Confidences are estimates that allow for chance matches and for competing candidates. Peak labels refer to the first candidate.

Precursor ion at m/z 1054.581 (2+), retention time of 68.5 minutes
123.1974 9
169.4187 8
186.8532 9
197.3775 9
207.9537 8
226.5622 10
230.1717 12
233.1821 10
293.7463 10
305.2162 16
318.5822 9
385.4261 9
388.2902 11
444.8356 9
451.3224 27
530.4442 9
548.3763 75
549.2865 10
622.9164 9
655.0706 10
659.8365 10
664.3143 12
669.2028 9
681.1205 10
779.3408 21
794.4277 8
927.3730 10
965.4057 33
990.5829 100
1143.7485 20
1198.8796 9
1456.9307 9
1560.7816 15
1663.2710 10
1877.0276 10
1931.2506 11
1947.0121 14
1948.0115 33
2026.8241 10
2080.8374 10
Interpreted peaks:
305.22 intact tag
451.32 y1
548.38 y2
549.29 b2
664.31 b3
779.34 b4
965.41 b6
1143.75 y4
1560.78 b8
Top hit: (tmtpro)-DEDDADYK(tmtpro)PK(tmtpro)
Assignment confidence: confident
Modified residues: a TMTpro tag on the N-terminus, a TMTpro tag on K8 and a TMTpro tag on K10
Formula: C74[13C]21H149N15[15N]6O31
Share of listed intensity explained: 36%
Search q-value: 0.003
From protein: DNA topoisomerase 1 (Top1, Q04750)
Protein positions: 143-152
Species: Mus musculus
Neutral mass: 2107.147 Da
Residues the ladder does not order: D1-E2, A5-D6, Y7-K8

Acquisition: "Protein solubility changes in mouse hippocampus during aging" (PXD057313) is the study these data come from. The sample under study is from Mus musculus. Experimental condition: run type: fraction series; material: hippocampus; fraction: 27. Digest: trypsin. Run on Orbitrap Exploris 480, fragmented with HCD.